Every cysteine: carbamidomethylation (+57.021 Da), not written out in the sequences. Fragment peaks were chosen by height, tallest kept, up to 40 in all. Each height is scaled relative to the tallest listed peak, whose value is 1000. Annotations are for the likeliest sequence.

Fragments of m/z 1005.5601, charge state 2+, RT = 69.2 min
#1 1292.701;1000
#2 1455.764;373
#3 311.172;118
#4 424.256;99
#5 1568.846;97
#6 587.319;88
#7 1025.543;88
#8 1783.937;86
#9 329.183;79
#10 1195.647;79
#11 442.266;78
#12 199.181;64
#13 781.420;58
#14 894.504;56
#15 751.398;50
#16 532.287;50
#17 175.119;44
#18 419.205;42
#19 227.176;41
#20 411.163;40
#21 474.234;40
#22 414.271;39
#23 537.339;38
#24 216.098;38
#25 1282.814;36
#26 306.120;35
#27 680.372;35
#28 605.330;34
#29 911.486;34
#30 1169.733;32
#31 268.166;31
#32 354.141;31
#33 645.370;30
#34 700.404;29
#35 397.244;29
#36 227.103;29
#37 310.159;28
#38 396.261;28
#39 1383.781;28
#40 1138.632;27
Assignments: 175.119 is y1, 680.372 is y6, 781.420 is y7, 894.504 is y8, 1025.543 is y9, 1138.632 is y10, 1195.647 is y11, 1292.701 is y12, 1455.764 is y13, 1568.846 is y14, 1783.937 is y17, 227.176 is b2, 442.266 is b5, 424.256 is b5-H2O, 537.339 is b6-H2O, 700.404 is b7-H2O, 199.181 is a2, 414.271 is a5, 216.098 is int. GGT, 268.166 is int. PGL, 329.183 is int. IGGT
Candidates, best first:
* IIGGTIYPGLMLTSAALYR [99%]
Mods: none | Precursor error: +1.8 ppm | Bond coverage: 11 of 18 | Order not shown by the fragments: G3-T5, S14-Y18

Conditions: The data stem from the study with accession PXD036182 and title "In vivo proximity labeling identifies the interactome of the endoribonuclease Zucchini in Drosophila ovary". The specimen is from Drosophila melanogaster. Proteins were digested with trypsin. Note that the data were acquired on Orbitrap Eclipse with HCD fragmentation.